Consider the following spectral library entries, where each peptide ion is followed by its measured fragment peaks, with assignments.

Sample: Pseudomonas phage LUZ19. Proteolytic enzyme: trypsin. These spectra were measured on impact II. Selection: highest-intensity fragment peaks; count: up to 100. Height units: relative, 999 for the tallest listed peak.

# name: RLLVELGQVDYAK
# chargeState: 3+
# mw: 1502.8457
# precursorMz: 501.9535
* Mz=169.057 | i=11
* Mz=183.109 | i=17
* Mz=186.083 | i=39
* Mz=197.123 | i=15
* Mz=200.135 | i=11
* Mz=207.108 | i=18
* Mz=215.134 | i=14
* Mz=218.146 | i=49 | ann=y2
* Mz=235.103 | i=21
* Mz=251.099 | i=24
* Mz=254.143 | i=12
* Mz=262.135 | i=11
* Mz=270.188 | i=22 | ann=b2
* Mz=279.093 | i=29
* Mz=299.169 | i=21 | ann=int. LGQ
* Mz=306.196 | i=23 | ann=b5^2
* Mz=326.131 | i=16
* Mz=343.158 | i=11 | ann=int. QVD
* Mz=350.129 | i=13
* Mz=353.179 | i=27 | ann=y6-H2O^2
* Mz=353.674 | i=18 | ann=y6-NH3^2
* Mz=355.278 | i=45 | ann=a3
* Mz=373.167 | i=16
* Mz=373.672 | i=32
* Mz=378.161 | i=37 | ann=int. VDY
* Mz=381.210 | i=124 | ann=y3
* Mz=382.182 | i=21 | ann=y7-NH3^2
* Mz=383.151 | i=28
* Mz=383.273 | i=233 | ann=b3
* Mz=400.179 | i=23 | ann=int. GQVD
* Mz=449.199 | i=15 | ann=int. VDYA
* Mz=454.346 | i=116 | ann=a4
* Mz=461.198 | i=22
* Mz=464.177 | i=12
* Mz=465.317 | i=11 | ann=b4-NH3
* Mz=479.217 | i=29 | ann=y4-NH3
* Mz=482.342 | i=379 | ann=b4
* Mz=488.208 | i=14
* Mz=489.201 | i=12
* Mz=496.237 | i=212 | ann=y4
* Mz=504.277 | i=32
* Mz=518.222 | i=16
* Mz=531.309 | i=17
* Mz=535.252 | i=15
* Mz=536.828 | i=11
* Mz=546.221 | i=13
* Mz=563.245 | i=20
* Mz=566.363 | i=11
* Mz=567.394 | i=11
* Mz=576.817 | i=11
* Mz=578.276 | i=12 | ann=y5-NH3
* Mz=583.390 | i=167 | ann=a5
* Mz=591.849 | i=21
* Mz=593.363 | i=23
* Mz=595.306 | i=240 | ann=y5
* Mz=598.388 | i=14
* Mz=611.385 | i=999 | ann=b5
* Mz=615.416 | i=24
* Mz=616.284 | i=11
* Mz=634.274 | i=15
* Mz=645.848 | i=12
* Mz=658.371 | i=20
* Mz=678.462 | i=16
* Mz=696.474 | i=51
* Mz=705.357 | i=14 | ann=y6-H2O
* Mz=706.341 | i=84 | ann=y6-NH3
* Mz=723.366 | i=86 | ann=y6
* Mz=728.502 | i=14
* Mz=731.407 | i=16
* Mz=753.499 | i=22 | ann=a7
* Mz=763.360 | i=92 | ann=y7-NH3
* Mz=763.504 | i=13
* Mz=780.386 | i=377 | ann=y7
* Mz=781.492 | i=85 | ann=b7
* Mz=798.518 | i=10
* Mz=881.554 | i=20 | ann=a8
* Mz=893.472 | i=66 | ann=y8
* Mz=909.549 | i=53 | ann=b8
* Mz=1004.479 | i=11
* Mz=1022.506 | i=15 | ann=y9
Match probability: 99%

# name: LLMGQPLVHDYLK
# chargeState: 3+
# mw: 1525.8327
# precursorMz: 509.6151
* Mz=169.057 | i=17
* Mz=169.130 | i=35
* Mz=183.146 | i=28
* Mz=186.084 | i=39
* Mz=189.065 | i=24
* Mz=199.177 | i=294
* Mz=206.093 | i=50
* Mz=211.141 | i=34
* Mz=217.133 | i=73
* Mz=227.172 | i=130
* Mz=245.128 | i=47
* Mz=253.090 | i=28
* Mz=260.194 | i=33 | ann=y2
* Mz=279.095 | i=12 | ann=int. DY
* Mz=283.137 | i=10
* Mz=289.130 | i=51
* Mz=300.098 | i=14
* Mz=302.150 | i=23 | ann=int. LMG
* Mz=317.125 | i=171 | ann=int. MGQ
* Mz=319.178 | i=35
* Mz=338.176 | i=12 | ann=y5^2
* Mz=352.159 | i=22 | ann=int. VHD
* Mz=385.188 | i=14
* Mz=387.710 | i=16 | ann=y6^2
* Mz=398.145 | i=14
* Mz=399.218 | i=14
* Mz=402.212 | i=18
* Mz=414.178 | i=12 | ann=int. MGQP
* Mz=416.154 | i=39 | ann=int. HDY
* Mz=419.274 | i=14
* Mz=423.258 | i=64 | ann=y3
* Mz=430.210 | i=23 | ann=int. LMGQ
* Mz=444.253 | i=16 | ann=y7^2
* Mz=447.271 | i=29 | ann=int. PLVH
* Mz=465.243 | i=12 | ann=int. LVHD
* Mz=492.779 | i=474 | ann=y8^2
* Mz=495.290 | i=11
* Mz=501.244 | i=13
* Mz=507.246 | i=11
* Mz=515.223 | i=22 | ann=int. VHDY
* Mz=527.263 | i=21
* Mz=529.240 | i=50 | ann=int. HDYL
* Mz=538.286 | i=92 | ann=y4
* Mz=543.290 | i=21 | ann=b5
* Mz=547.803 | i=51 | ann=y9-H2O^2
* Mz=548.297 | i=162 | ann=y9-NH3^2
* Mz=562.296 | i=102 | ann=int. PLVHD
* Mz=563.793 | i=10
* Mz=567.800 | i=19
* Mz=576.806 | i=35 | ann=y10-NH3^2
* Mz=585.319 | i=85 | ann=y10^2
* Mz=587.292 | i=15
* Mz=591.276 | i=10
* Mz=600.314 | i=13
* Mz=600.406 | i=10
* Mz=618.320 | i=12
* Mz=626.332 | i=14
* Mz=628.307 | i=35
* Mz=642.325 | i=43 | ann=y11-NH3^2
* Mz=650.839 | i=201 | ann=y11^2
* Mz=657.336 | i=18 | ann=y5-H2O
* Mz=673.328 | i=12
* Mz=675.345 | i=282 | ann=y5
* Mz=697.367 | i=26
* Mz=707.381 | i=44 | ann=y12^2
* Mz=725.361 | i=112 | ann=int. PLVHDY
* Mz=741.386 | i=13
* Mz=747.378 | i=12
* Mz=763.388 | i=12
* Mz=774.414 | i=205 | ann=y6
* Mz=797.428 | i=13
* Mz=810.452 | i=26
* Mz=835.401 | i=19
* Mz=838.446 | i=129
* Mz=856.456 | i=15
* Mz=878.419 | i=18
* Mz=887.499 | i=99 | ann=y7
* Mz=910.443 | i=15
* Mz=949.484 | i=14
* Mz=966.540 | i=40 | ann=y8-H2O
* Mz=984.550 | i=999 | ann=y8
* Mz=1023.525 | i=19
* Mz=1041.482 | i=28
* Mz=1095.587 | i=19 | ann=y9-NH3
* Mz=1152.604 | i=20 | ann=y10-NH3
* Mz=1154.569 | i=25
* Mz=1169.631 | i=87 | ann=y10
Match probability: 99%

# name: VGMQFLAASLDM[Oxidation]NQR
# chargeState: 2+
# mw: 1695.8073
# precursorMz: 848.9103
* Mz=159.089 | i=93
* Mz=173.088 | i=178
* Mz=185.161 | i=101
* Mz=199.176 | i=98
* Mz=201.119 | i=96
* Mz=214.112 | i=88
* Mz=216.085 | i=127
* Mz=229.123 | i=145
* Mz=230.107 | i=150
* Mz=241.109 | i=125
* Mz=248.134 | i=102
* Mz=259.143 | i=184
* Mz=260.102 | i=288
* Mz=267.150 | i=93
* Mz=272.156 | i=468
* Mz=276.132 | i=168
* Mz=276.163 | i=221
* Mz=282.178 | i=97
* Mz=287.158 | i=88
* Mz=288.133 | i=347 | ann=b3
* Mz=302.170 | i=89
* Mz=305.161 | i=374
* Mz=317.125 | i=448 | ann=int. GMQ
* Mz=330.170 | i=144
* Mz=341.179 | i=222
* Mz=343.196 | i=90 | ann=int. LAAS
* Mz=345.103 | i=114
* Mz=356.193 | i=101
* Mz=358.174 | i=163
* Mz=372.187 | i=122
* Mz=385.193 | i=98
* Mz=389.215 | i=193 | ann=int. QFL
* Mz=391.187 | i=85
* Mz=398.173 | i=123
* Mz=399.184 | i=84
* Mz=400.192 | i=128 | ann=y3-NH3
* Mz=402.160 | i=79
* Mz=407.171 | i=208 | ann=int. MQF
* Mz=414.210 | i=114
* Mz=415.196 | i=176
* Mz=416.191 | i=380 | ann=b4
* Mz=419.169 | i=113
* Mz=427.198 | i=93
* Mz=429.207 | i=117
* Mz=432.224 | i=155
* Mz=437.210 | i=83
* Mz=443.221 | i=168
* Mz=454.260 | i=90
* Mz=458.219 | i=86
* Mz=464.194 | i=259 | ann=int. GMQF
* Mz=465.284 | i=94
* Mz=470.242 | i=184
* Mz=472.206 | i=96
* Mz=484.258 | i=122
* Mz=488.226 | i=90
* Mz=498.268 | i=90
* Mz=500.254 | i=398 | ann=y4-CH4SO
* Mz=504.276 | i=149
* Mz=513.253 | i=77
* Mz=518.244 | i=110
* Mz=527.280 | i=149
* Mz=531.299 | i=94
* Mz=535.267 | i=149 | ann=a5
* Mz=547.237 | i=77 | ann=y4-NH3
* Mz=563.255 | i=379 | ann=b5
* Mz=586.289 | i=96
* Mz=589.233 | i=110
* Mz=615.284 | i=212 | ann=y5-CH4SO
* Mz=621.333 | i=169
* Mz=658.331 | i=77 | ann=b6-H2O
* Mz=679.280 | i=128 | ann=y5
* Mz=682.269 | i=81
* Mz=701.311 | i=114
* Mz=728.364 | i=209 | ann=y6-CH4SO
* Mz=782.378 | i=186
* Mz=785.384 | i=93
* Mz=788.409 | i=79
* Mz=792.360 | i=164 | ann=y6
* Mz=797.361 | i=97
* Mz=815.403 | i=471 | ann=y7-CH4SO
* Mz=868.418 | i=87
* Mz=879.399 | i=552 | ann=y7
* Mz=886.436 | i=718 | ann=y8-CH4SO
* Mz=910.423 | i=115
* Mz=912.398 | i=92
* Mz=939.458 | i=88
* Mz=950.435 | i=679 | ann=y8
* Mz=957.472 | i=999 | ann=y9-CH4SO
* Mz=961.498 | i=115
* Mz=1005.450 | i=100
* Mz=1011.469 | i=207
* Mz=1021.472 | i=898 | ann=y9
* Mz=1070.560 | i=612 | ann=y10-CH4SO
* Mz=1109.533 | i=122
* Mz=1112.524 | i=449
* Mz=1134.561 | i=372 | ann=y10
* Mz=1217.627 | i=476 | ann=y11-CH4SO
* Mz=1225.615 | i=133
* Mz=1281.632 | i=176 | ann=y11
* Mz=1312.644 | i=317
Match probability: 99%